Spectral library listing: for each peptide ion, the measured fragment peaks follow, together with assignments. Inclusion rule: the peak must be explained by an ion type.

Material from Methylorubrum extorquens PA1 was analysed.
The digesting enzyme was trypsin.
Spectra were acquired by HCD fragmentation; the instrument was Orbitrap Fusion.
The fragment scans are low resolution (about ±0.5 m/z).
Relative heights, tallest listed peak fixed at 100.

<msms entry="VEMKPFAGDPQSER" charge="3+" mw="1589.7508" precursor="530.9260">
<masses>175.1 201.1 229.1 308.8 366.9 391.2 488.2 519.3 525.1 616.3 617.2 746.5 859.5 1103.6</masses>
<heights>36 46 25 81 17 24 25 22 17 100 25 14 15 25</heights>
<label>"y1" "a2" "b2" "y5^2+" "b6^2+" "y3" "b4 or b9^2+" "y4" "p-18^3+" "y5" "y5 isotope" "y13^2+" "y8" "y10"</label>
</msms>
Posterior probability: 99%

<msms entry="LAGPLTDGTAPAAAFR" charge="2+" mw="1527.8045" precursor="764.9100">
<masses>175.1 185.1 339.3 393.2 424.3 632.3 633.3 644.5 673.2 703.5 708.5 755.7 804.5 861.5 862.4 976.6 977.6 1077.6 1078.6 1172.7</masses>
<heights>24 19 25 21 19 63 18 59 26 52 17 35 51 85 19 61 21 100 50 13</heights>
<label>"y1" "b2" "b4" "y3" "a5" "y6" "y6 isotope" "y13^2+" "y14^2+" "y7" "y15^2+" "p-18^2+" "y8" "y9" "y9 isotope" "y10" "y10 isotope" "y11" "y11 isotope" "y12-18"</label>
</msms>
Posterior probability: 99%

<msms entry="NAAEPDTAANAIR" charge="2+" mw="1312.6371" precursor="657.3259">
<masses>158.1 175.1 186.0 229.2 240.0 257.1 341.2 358.3 369.2 386.2 464.8 473.2 544.4 545.5 716.5 831.6 910.6 928.5 929.6 1039.6 1057.6 1058.6 1128.7 1129.7</masses>
<heights>23 5 42 8 11 36 3 5 6 17 27 4 8 3 20 6 2 100 34 3 15 4 5 4</heights>
<label>"a2 or y1-17" "y1" "b2" "a3" "b3-17" "b3" "y3-18" "a4" "b4-17" "b4" "y9^2+" "y4" "y5" "y5 isotope" "y7" "y8" "y9-18" "y9" "y9 isotope" "y10-18" "y10" "y10 isotope" "y11" "y11 isotope"</label>
</msms>
Posterior probability: 99%

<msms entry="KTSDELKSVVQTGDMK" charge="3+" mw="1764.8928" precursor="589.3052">
<masses>129.2 147.1 260.1 278.1 445.3 546.8 551.3 561.3 778.4 819.6 964.5</masses>
<heights>100 32 51 48 17 17 31 16 27 46 38</heights>
<label>"y1-18" "y1" "y2-18" "y2" "b8^2+" "y10^2+ or y15^3+" "y5" "b5" "y7" "y15^2+" "y9"</label>
</msms>
Posterior probability: 99%

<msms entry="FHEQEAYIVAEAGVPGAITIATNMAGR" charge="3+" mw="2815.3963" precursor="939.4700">
<masses>136.2 232.2 510.0 559.5 595.1 637.2 649.4 659.6 694.9 720.5 723.5 833.4 905.4 906.3 933.6 1018.6 1188.8 1272.7</masses>
<heights>20 12 25 21 16 46 19 13 13 17 11 18 29 9 100 13 24 29</heights>
<label>"imm(Y)" "y2" "b8^2+" "b9^2+" "b10^2+" "y13^2+" "y6" "b11^2+" "b12^2+" "y7" "b13^2+" "y8" "b7" "b7 isotope" "p-18^3+" "b8" "b10" "y13"</label>
</msms>
Posterior probability: 99%